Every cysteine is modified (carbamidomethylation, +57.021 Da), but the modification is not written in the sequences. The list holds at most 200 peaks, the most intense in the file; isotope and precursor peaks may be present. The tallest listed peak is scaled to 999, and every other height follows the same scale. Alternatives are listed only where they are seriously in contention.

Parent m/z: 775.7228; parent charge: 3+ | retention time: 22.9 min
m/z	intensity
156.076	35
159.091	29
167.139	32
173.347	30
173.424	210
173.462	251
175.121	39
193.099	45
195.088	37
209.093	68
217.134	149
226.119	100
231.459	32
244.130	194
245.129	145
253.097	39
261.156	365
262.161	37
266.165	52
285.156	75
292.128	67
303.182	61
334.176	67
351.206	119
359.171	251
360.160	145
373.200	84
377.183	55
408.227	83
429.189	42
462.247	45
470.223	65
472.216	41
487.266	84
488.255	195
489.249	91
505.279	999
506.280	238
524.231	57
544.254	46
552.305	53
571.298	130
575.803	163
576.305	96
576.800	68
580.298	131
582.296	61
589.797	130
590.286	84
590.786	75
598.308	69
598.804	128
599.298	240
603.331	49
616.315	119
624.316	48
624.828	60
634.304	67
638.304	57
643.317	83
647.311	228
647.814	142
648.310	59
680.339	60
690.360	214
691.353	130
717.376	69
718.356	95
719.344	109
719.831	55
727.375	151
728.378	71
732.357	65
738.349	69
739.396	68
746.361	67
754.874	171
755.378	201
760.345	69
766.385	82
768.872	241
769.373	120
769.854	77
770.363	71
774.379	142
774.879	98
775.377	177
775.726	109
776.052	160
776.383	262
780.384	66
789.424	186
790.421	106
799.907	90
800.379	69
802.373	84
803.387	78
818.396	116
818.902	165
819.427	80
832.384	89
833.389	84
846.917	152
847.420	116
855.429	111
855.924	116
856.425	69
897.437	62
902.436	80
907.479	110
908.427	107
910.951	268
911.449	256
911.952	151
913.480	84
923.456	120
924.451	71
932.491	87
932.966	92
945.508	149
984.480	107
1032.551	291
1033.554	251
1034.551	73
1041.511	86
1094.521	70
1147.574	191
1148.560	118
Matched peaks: y2+ at 261.156 | y3+ at 408.227 | y4+ at 505.279 | y6+ at 690.360 | y7+ at 789.424 | y9+ at 945.508 | y10+ at 1032.551 | y11+ at 1147.574 | b3+ at 334.176 | b5+ at 599.298 | b7+ at 913.480 | b9+ at 1041.511 | b10++ at 589.797 | b11++ at 647.311 | b13++ at 719.344 | b14++ at 768.872 | b15++ at 818.396 | b16++ at 846.917 | b17++ at 910.951 | y2-NH3+ at 244.130 | y4-H2O+ at 487.266 | y4-NH3+ at 488.255 | y5-NH3+ at 616.315 | y12-NH3++ at 634.304 | y16-NH3++ at 855.429 | y17-H2O++ at 923.456 | b11-H2O++ at 638.304 | b14-NH3++ at 760.345 | b17-NH3++ at 902.436 | a5+ at 571.298 | precursor+++ at 775.726 | int(GH) at 195.088 | int(PF-CO) at 217.134 | int(QP) at 226.119 | int(PF) at 245.129 | int(VGQ) at 285.156 | int(YQ) at 292.128 | int(PFN) at 359.171 | int(YQH) at 429.189 | int(QHKW) at 580.298 | imm. W at 159.091 | y2+ 13C at 262.161 | y4+ 13C at 506.280 | b11++ 13C at 647.814 | b11++ 13C2 at 648.310 | b14++ 13C at 769.373 | y7+ 13C at 790.421 | b15++ 13C at 818.902 | b16++ 13C at 847.420 | y16-NH3++ 13C at 855.924 | y16-NH3++ 13C2 at 856.425 | b17++ 13C at 911.449 | b17++ 13C2 at 911.952 | y10+ 13C at 1033.554 | y10+ 13C2 at 1034.551
Call: LGYQHKWAGHN[+0.9840]SGVVGQPFNK
Confidence in the match: confident
Calculated mass: 2324.1450 Da
Explained intensity: 57%
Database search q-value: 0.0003
Protein match: Major outer membrane protein (HMPREF0397_1003, D5RCR8)
Position in protein: 194-214
Species: Fusobacterium nucleatum
Order not shown by the fragments: L1-Y3, Q4-H5, K6-W7, A8-G9, N20-K21

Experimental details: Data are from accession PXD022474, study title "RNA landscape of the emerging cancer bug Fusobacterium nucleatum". Organism(s): Fusobacterium nucleatum subsp. nucleatum ATCC 23726. Sample conditions: strain: ATCC 23726. The digesting enzyme was trypsin. MS/MS on Orbitrap Fusion, fragmentation by HCD.